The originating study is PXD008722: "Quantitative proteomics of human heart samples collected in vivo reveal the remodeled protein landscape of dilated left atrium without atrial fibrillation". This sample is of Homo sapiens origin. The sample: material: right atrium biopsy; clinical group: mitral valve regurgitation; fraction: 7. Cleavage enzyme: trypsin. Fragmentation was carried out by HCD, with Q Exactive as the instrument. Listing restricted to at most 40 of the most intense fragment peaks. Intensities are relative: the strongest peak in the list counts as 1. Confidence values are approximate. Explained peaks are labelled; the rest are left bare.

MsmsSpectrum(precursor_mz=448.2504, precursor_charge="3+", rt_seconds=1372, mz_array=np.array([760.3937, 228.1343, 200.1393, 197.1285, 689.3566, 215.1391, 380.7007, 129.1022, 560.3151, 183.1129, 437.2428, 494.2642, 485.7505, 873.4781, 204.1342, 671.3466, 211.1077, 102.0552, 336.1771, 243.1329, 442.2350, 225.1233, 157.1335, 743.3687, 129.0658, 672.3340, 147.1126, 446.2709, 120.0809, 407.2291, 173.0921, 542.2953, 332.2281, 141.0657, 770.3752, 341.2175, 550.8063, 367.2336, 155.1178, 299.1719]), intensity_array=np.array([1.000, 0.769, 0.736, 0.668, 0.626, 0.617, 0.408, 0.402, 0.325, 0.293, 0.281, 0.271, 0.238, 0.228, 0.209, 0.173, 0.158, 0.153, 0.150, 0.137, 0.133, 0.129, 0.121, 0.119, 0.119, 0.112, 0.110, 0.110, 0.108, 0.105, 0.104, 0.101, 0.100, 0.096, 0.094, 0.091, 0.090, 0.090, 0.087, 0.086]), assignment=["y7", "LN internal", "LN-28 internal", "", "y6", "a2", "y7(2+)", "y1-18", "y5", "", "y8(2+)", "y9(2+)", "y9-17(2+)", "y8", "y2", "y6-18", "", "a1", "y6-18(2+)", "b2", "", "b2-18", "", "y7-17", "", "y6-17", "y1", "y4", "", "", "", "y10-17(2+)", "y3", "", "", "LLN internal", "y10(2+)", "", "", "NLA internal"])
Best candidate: ELLNLAENNKGK
Certainty: very strong, 99%
Lower-ranked matches: none
Modified residues: none | Elemental formula: C57H99N17O20 | Matched intensity: 78% | Cleavages seen: 10 of 11 | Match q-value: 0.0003 | Source protein: Deoxyribonuclease TATDN1 (TATDN1, Q6P1N9) | Protein's organism: Homo sapiens